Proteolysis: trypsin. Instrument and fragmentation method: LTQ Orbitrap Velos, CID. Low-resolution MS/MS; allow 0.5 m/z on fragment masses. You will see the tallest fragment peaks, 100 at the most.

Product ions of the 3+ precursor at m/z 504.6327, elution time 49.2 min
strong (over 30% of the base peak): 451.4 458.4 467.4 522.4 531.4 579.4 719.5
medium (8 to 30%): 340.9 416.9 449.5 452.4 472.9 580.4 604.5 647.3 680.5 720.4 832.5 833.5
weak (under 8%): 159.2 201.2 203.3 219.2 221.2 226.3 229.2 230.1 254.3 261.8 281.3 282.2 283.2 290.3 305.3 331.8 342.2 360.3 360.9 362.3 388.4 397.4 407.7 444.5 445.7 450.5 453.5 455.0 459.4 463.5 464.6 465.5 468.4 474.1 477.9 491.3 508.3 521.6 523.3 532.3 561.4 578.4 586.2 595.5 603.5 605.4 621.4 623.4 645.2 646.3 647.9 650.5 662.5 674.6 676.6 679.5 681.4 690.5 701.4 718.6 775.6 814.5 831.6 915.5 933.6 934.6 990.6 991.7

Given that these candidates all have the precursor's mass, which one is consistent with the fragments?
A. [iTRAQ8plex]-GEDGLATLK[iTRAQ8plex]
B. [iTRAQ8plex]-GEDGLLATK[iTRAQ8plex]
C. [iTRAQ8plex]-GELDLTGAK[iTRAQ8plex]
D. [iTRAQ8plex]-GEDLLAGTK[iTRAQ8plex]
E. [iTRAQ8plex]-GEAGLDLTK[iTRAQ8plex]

The answer is C.

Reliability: 99%
Assignments: 261.8: y2^2+, 290.3: y3^2+, 340.9: y4^2+, 360.3: b4^2+, 362.3: b1, 397.4: y5^2+, 416.9: b5^2+, 451.4: y1, 452.4: y1 13C, 458.4: b6-18^2+, 467.4: b6^2+, 491.3: b2, 522.4: y2, 523.3: y2 13C, 531.4: b8^2+, 561.4: y3-18, 579.4: y3, 580.4: y3 13C, 604.5: b3, 605.4: b3 13C, 680.5: y4, 681.4: y4 13C, 719.5: b4, 720.4: b4 13C, 832.5: b5, 833.5: b5 13C, 933.6: b6, 934.6: b6 13C, 990.6: b7, 991.7: b7 13C